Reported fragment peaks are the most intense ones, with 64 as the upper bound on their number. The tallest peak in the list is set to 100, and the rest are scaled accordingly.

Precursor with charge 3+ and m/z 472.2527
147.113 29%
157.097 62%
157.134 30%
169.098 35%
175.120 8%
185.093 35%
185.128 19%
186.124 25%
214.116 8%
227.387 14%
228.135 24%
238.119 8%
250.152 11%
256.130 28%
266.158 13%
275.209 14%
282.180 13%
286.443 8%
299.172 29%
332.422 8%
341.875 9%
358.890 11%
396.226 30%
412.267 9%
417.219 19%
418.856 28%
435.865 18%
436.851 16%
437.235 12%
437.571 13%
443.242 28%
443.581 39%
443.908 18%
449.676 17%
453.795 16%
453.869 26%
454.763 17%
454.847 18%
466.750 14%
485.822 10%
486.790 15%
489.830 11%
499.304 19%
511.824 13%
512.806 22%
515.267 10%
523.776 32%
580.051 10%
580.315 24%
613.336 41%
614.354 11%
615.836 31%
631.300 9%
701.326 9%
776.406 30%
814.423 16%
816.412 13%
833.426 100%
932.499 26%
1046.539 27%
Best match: SPALNVGYNSHKK [0.99]
Mods: none
Precursor error: -0.1 ppm
Cleavages seen: 12 of 12
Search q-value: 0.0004
Precursor neutral mass: 1413.736 Da
Residues whose order the peaks leave open: none
Fragment ions: 147.11 (y1); 275.21 (y2); 412.27 (y3); 499.30 (y4); 250.15 (y4(2+)); 613.34 (y5); 776.41 (y6); 833.43 (y7); 417.22 (y7(2+)); 932.50 (y8); 466.75 (y8(2+)); 1046.54 (y9); 523.78 (y9(2+)); 580.32 (y10(2+)); 615.84 (y11(2+)); 443.24 (y12(3+)); 185.09 (b2); 256.13 (b3); 816.41 (y7-NH3); 515.27 (y9-NH3(2+)); 238.12 (b3-H2O); 157.10 (a2); 228.14 (a3); 157.13 (AL-CO internal); 169.10 (PA internal); 185.13 (AL internal); 282.18 (PAL internal); 299.17 (ALN internal); 396.23 (PALN internal)

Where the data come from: Sample source (organism): Streptococcus pneumoniae D39. Cells grown in C+Y to OD600 0.2, detergent lysis and sonication, GFP-Trap pull-down; on-bead miST digestion (deoxycholate, chloroacetamide, Trypsin/LysC), SCX desalting; LC-MS/MS on Orbitrap Exploris 480. Recorded for this sample: strain: D39; material: cell lysate; medium: C+Y medium; time: exponential phase (OD600 0.2); extract: GFP-Trap pull-down. Digestion of the proteins employed trypsin. The mass spectrometer used for acquisition was Orbitrap Exploris 480.